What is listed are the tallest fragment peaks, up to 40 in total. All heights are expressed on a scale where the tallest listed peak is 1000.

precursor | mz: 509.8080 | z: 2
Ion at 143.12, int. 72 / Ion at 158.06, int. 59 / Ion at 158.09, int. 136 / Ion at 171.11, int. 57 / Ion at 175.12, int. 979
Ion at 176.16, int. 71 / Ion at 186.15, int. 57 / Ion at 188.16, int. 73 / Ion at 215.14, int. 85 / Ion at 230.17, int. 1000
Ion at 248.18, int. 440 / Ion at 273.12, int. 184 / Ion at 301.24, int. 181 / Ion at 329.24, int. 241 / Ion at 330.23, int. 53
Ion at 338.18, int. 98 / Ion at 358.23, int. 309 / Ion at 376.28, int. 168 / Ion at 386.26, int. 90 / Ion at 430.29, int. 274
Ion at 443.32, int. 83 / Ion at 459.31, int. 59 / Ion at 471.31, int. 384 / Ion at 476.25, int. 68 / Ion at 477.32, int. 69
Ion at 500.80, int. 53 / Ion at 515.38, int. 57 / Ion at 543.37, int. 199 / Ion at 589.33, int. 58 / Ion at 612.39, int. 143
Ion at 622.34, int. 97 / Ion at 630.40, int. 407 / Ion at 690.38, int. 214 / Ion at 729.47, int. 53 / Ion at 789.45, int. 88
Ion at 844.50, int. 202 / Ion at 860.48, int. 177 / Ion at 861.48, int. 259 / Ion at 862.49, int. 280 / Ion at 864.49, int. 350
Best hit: (tmt)-VTISVDR
Certainty: very strong, 99%
PTMs: a TMT 6/10/11-plex tag on the N-terminus
Chemical formula: C41[13C]4H80N11[15N]O14
Calculated mass: 1017.6021 Da
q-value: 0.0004
Species: Homo sapiens
Residues whose order the peaks leave open: none
Peak assignments: y(1) = 175.12; y(4) = 476.25; y(5) = 589.33; y(6) = 690.38; b(1) = 329.24; b(2) = 430.29; b(3) = 543.37; b(4) = 630.40; b(5) = 729.47; b(6) = 844.50; y(1)-NH3 = 158.09; y(2)-NH3 = 273.12; b(4)-H2O = 612.39; a(1) = 301.24; a(3) = 515.38; parent-H2O²⁺ = 500.80; int TI = 215.14; whole tag = 230.17

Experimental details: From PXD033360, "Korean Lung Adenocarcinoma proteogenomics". This one is from Homo sapiens. Conditions of this sample: material: lung tissue; clinical group: never-smoker lung adenocarcinoma without EGFR or ALK alteration; extract: tryptic peptides, high-pH reversed-phase fraction, global proteome; fraction: 20. The digestion used trypsin. Mass spectrometer: Q Exactive. Fragmentation method: HCD.